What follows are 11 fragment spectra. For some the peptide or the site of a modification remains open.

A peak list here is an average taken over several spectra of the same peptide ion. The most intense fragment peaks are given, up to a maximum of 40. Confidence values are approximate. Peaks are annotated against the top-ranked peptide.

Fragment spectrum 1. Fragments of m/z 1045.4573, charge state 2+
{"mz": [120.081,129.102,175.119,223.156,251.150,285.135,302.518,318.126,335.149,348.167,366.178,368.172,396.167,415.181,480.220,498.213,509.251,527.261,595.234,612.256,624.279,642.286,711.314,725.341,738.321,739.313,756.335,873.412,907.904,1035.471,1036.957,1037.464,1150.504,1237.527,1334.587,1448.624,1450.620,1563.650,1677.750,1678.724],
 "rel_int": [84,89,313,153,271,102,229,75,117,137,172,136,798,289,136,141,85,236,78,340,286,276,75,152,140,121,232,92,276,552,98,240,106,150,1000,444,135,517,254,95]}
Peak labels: 120.081 [imm. F] | 175.119 [y1] | 223.156 [HL-CO internal] | 251.150 [HL internal] | 285.135 [FH internal] | 318.126 [y2-NH3] | 335.149 [y2] | 366.178 [HLD internal] | 396.167 [b3-H2O] | 480.220 [HLDN internal] | 498.213 [y3] | 509.251 [b4-H2O] | 527.261 [b4] | 595.234 [y4-NH3] | 612.256 [y4] | 624.279 [b5-H2O] | 642.286 [b5] | 725.341 [y5] | 738.321 [b6-H2O] | 739.313 [b6-NH3] | 756.335 [b6] | 1035.471 [y7] | 1150.504 [y8] | 1237.527 [y9] | 1334.587 [y10] | 1448.624 [y11] | 1563.650 [y12]
Sequence: EFHLDNPSDYFINYC(cam)R [firm, 99%]
Theoretical neutral mass: 2088.9000 Da | Matched intensity: 77%

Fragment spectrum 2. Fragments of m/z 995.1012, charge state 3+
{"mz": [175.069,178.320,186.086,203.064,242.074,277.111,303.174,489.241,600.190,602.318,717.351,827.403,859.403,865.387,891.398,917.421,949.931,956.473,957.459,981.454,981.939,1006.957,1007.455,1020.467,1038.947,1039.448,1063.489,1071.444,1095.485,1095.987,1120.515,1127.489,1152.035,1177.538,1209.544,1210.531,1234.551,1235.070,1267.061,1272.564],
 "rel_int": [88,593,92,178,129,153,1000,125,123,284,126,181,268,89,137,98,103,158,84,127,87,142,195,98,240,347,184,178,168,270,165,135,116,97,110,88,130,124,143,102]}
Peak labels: 175.069 [a2] | 203.064 [b2] | 242.074 [b3-H2O] | 303.174 [y2] | 489.241 [y4] | 602.318 [y5] | 717.351 [y6] | 859.403 [y15-CH4SO²⁺] | 891.398 [y15²⁺] | 956.473 [y9-CH4SO] | 1020.467 [y9] | 1095.485 [y19-CH4SO²⁺] | 1095.987 [y19-CH4SO²⁺ iso1] | 1127.489 [y19²⁺]
Sequence: DSGQNDLIDEDTRDM(ox)LEGVM(ox)DIADQR [good, 90%]
Theoretical neutral mass: 2982.2819 Da | Matched intensity: 44%

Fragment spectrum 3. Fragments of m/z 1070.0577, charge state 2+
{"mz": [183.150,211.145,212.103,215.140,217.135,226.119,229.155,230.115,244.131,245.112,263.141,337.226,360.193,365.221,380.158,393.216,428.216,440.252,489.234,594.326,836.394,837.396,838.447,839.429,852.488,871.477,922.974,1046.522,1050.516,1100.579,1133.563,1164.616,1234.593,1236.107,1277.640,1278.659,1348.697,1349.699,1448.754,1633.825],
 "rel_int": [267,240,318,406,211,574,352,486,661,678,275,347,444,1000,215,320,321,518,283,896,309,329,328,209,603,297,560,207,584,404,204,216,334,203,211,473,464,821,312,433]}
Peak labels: 365.221 [a4] | 393.216 [b4] | 1046.522 [y10] | 1133.563 [y11] | 1633.825 [y17]
Sequence: E(pyro)PALLSGGVTVSGGHVYIGSEK [tentative, 60%]

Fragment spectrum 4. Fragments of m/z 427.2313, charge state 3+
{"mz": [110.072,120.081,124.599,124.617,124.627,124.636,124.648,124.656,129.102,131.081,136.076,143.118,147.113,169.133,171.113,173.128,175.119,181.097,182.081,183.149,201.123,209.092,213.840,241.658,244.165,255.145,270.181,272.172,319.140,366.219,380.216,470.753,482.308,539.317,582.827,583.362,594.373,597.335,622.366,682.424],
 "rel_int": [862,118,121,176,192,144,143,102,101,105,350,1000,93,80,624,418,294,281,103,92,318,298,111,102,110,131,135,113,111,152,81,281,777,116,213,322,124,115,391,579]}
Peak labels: 110.072 [imm. H] | 136.076 [imm. Y] | 182.081 [y1] | 209.092 [b2-H2O] | 319.140 [y2] | 470.753 [y8²⁺] | 622.366 [PVRPTA internal]
Sequence: EPIPVRPTAHY [good, 90%]
Theoretical neutral mass: 1278.6721 Da | Matched intensity: 24%

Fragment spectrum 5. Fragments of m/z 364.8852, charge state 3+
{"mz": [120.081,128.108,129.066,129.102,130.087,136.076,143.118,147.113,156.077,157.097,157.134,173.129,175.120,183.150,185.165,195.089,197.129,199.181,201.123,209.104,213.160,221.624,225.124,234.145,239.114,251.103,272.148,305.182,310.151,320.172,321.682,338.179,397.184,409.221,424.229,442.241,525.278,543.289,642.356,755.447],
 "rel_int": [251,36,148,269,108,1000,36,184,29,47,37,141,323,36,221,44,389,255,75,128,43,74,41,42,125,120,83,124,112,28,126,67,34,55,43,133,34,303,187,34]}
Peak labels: 129.102 [y1-H2O] | 130.087 [y1-NH3] | 147.113 [y1] | 197.129 [a2] | 221.624 [y4²⁺] | 225.124 [b2] | 234.145 [y2] | 272.148 [y5²⁺] | 305.182 [y3] | 310.151 [THA internal] | 320.172 [VTH-H2O internal] | 321.682 [y6²⁺] | 338.179 [VTH internal] | 397.184 [THAS internal] | 409.221 [VTHA internal] | 424.229 [y4-H2O] | 442.241 [y4] | 525.278 [y5-H2O] | 543.289 [y5] | 642.356 [y6] | 755.447 [y7]
Sequence: E(pyro)ILLVTHASK [firm, 99%]
Theoretical neutral mass: 1091.6339 Da | Matched intensity: 44%

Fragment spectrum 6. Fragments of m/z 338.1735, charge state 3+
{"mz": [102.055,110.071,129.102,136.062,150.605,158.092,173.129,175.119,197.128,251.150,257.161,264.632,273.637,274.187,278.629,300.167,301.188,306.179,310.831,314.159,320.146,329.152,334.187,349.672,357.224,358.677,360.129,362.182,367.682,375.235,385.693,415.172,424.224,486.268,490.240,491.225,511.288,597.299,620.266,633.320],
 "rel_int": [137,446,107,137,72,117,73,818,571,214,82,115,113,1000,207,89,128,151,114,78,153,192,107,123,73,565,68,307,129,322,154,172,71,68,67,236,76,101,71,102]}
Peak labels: 102.055 [a1] | 110.071 [imm. H] | 158.092 [y1-NH3] | 175.119 [y1] | 251.150 [LH internal] | 257.161 [y2-NH3] | 274.187 [y2] | 357.224 [y3-H2O] | 362.182 [b3-H2O] | 375.235 [y3] | 385.693 [y6²⁺] | 486.268 [y4-H2O] | 491.225 [b4-H2O] | 620.266 [b5-H2O] | 633.320 [y5]
Sequence: ELHEETVR [firm, 99%]
Theoretical neutral mass: 1011.4985 Da | Matched intensity: 52%

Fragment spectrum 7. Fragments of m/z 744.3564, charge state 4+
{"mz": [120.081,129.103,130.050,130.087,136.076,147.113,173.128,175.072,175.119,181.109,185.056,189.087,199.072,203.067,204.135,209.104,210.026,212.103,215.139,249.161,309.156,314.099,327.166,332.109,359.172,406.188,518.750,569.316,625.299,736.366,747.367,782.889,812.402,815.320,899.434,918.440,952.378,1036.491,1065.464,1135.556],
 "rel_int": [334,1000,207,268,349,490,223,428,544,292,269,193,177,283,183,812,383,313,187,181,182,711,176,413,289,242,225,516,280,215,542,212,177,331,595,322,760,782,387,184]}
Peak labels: 120.081 [imm. F] | 175.072 [a2] | 175.119 [y1] | 181.109 [AH-CO internal] | 185.056 [b2-H2O] | 203.067 [b2] | 209.104 [AH internal] | 212.103 [PN internal] | 314.099 [b3-H2O] | 332.109 [b3] | 359.172 [PNF internal] | 518.750 [y9²⁺] | 569.316 [y5] | 736.366 [y20³⁺] | 747.367 [y13²⁺] | 782.889 [y14²⁺] | 812.402 [y7] | 899.434 [y8] | 1036.491 [y9] | 1135.556 [y10]
Sequence: DSEIDAHKQESGIAPNFVHSQDGSHLR [good, 90%]
Theoretical neutral mass: 2973.3965 Da | Matched intensity: 56%

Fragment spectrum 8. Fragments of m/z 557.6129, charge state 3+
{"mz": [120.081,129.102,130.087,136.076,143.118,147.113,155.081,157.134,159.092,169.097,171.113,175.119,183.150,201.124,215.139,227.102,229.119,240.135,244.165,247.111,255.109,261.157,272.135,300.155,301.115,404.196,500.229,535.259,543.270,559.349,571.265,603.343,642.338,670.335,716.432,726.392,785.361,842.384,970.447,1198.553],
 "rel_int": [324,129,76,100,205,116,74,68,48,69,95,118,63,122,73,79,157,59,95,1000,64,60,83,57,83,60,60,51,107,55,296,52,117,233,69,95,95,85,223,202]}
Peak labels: 143.118 [AV-CO internal] | 171.113 [AV internal] | 201.124 [VE-CO internal] | 229.119 [VE internal] | 247.111 [y2] | 255.109 [b2-NH3] | 272.135 [b2] | 301.115 [N(deam)GQ internal] | 500.229 [b4] | 535.259 [b10²⁺] | 543.270 [a5] | 571.265 [b5] | 642.338 [a6] | 670.335 [b6] | 785.361 [b7] | 842.384 [b8] | 970.447 [b9] | 1198.553 [b11]
Sequence: DRPMAVN(deam)GQVEILPM [firm, 99%]
Theoretical neutral mass: 1669.8168 Da | Matched intensity: 63%

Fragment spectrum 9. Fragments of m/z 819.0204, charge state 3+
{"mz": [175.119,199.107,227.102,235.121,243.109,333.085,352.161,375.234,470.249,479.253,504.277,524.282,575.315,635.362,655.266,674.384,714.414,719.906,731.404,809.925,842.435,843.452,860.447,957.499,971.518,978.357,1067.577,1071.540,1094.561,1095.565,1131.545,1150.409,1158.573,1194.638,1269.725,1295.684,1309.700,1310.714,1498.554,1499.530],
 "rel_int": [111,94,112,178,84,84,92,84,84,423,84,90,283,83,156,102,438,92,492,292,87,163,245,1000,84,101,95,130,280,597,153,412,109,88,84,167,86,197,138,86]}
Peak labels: 175.119 [y1] | 199.107 [PE-CO internal] | 227.102 [PE internal] | 333.085 [C(cam)GD internal] | 352.161 [b3] | 375.234 [y3] | 470.249 [y9-H2O²⁺] | 479.253 [y9²⁺] | 504.277 [y4] | 575.315 [y5] | 655.266 [b6] | 674.384 [y6] | 731.404 [y7] | 842.435 [y8-H2O] | 860.447 [y8] | 957.499 [y9] | 978.357 [b8] | 1071.540 [y10] | 1150.409 [b10] | 1158.573 [y11] | 1498.554 [b13]
Sequence: DVHSTDYC(cam)GDFSNPEGVAETVR [firm, 99%]
Theoretical neutral mass: 2454.0394 Da | Matched intensity: 57%

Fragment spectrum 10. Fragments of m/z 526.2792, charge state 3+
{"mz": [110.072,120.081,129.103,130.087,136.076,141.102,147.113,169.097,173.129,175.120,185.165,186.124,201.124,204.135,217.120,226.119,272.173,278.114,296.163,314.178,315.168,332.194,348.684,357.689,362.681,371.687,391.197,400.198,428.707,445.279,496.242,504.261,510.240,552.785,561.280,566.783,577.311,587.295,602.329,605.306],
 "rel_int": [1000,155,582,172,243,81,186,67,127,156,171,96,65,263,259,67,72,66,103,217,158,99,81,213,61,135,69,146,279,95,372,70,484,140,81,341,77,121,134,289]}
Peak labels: 110.072 [imm. H] | 120.081 [imm. F] | 129.103 [y1-H2O] | 130.087 [y1-NH3] | 136.076 [imm. Y] | 147.113 [y1] | 186.124 [y2-H2O] | 204.135 [y2] | 278.114 [GGY internal] | 314.178 [y3-H2O] | 315.168 [y3-NH3] | 332.194 [y3] | 362.681 [b6-H2O²⁺] | 371.687 [b6²⁺] | 391.197 [b7-H2O²⁺] | 400.198 [b7²⁺] | 428.707 [b8²⁺] | 445.279 [y4] | 504.261 [b4] | 510.240 [b9²⁺] | 566.783 [b10²⁺] | 577.311 [a5] | 587.295 [b5-H2O] | 605.306 [b5]
Sequence: ERFATHGGYLLQGK [firm, 99%]
Theoretical neutral mass: 1575.8158 Da | Matched intensity: 71%

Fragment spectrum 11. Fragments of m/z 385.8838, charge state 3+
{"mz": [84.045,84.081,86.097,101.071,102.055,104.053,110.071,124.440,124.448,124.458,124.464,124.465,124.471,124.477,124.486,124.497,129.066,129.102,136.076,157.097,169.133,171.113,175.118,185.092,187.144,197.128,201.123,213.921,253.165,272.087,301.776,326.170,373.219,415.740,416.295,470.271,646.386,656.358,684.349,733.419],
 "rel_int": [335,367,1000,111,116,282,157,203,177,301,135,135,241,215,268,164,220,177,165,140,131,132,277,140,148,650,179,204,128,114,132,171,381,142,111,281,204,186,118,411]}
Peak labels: 84.045 [a1] | 84.081 [imm. K-NH3] | 86.097 [imm. L/I] | 102.055 [imm. E] | 129.102 [y1-H2O] | 197.128 [a2] | 326.170 [b3] | 415.740 [y7²⁺] | 416.295 [y3] | 646.386 [y5] | 733.419 [y6]
Sequence: E(pyro)ITPSTELRK [good, 90%]
Theoretical neutral mass: 1154.6295 Da | Matched intensity: 40%

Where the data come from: Species sampled: Escherichia coli. Fragmentation = HCD.